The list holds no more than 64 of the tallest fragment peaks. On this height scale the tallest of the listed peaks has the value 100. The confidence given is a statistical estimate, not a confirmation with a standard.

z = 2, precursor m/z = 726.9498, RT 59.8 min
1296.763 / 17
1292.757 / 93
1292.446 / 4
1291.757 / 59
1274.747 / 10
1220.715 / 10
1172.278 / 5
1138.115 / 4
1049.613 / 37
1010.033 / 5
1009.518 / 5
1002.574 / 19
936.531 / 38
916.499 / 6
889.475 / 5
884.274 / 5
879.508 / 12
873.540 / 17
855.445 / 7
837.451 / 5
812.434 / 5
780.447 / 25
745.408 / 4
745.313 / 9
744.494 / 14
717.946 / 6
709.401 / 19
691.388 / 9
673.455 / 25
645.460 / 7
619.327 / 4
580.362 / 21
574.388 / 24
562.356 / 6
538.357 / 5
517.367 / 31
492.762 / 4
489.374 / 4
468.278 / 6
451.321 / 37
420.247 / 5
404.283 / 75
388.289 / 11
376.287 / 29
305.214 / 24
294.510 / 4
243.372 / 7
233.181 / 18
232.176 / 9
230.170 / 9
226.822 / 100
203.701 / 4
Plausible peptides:
- (tmtpro)-VIGVAEEK(tmtpro): near certain
Modified residues: a TMTpro tag on the N-terminus and a TMTpro tag on K8 | Explained intensity: 52% | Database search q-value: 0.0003 | Order not shown by the fragments: none
Fragment assignments: 305.214 whole tag | 376.287 a(1) | 404.283 b(1) | 451.321 y(1) | 489.374 a(2) | 517.367 b(2) | 562.356 y(2)-H2O | 574.388 b(3) | 580.362 y(2) | 645.460 a(4) | 673.455 b(4) | 691.388 y(3)-H2O | 709.401 y(3) | 717.946 p-H2O++ | 744.494 b(5) | 780.447 y(4) | 873.540 b(6) | 879.508 y(5) | 936.531 y(6) | 1002.574 b(7) | 1049.613 y(7)

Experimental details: The sample was digested using trypsin. Spectra were acquired on Orbitrap Fusion Lumos.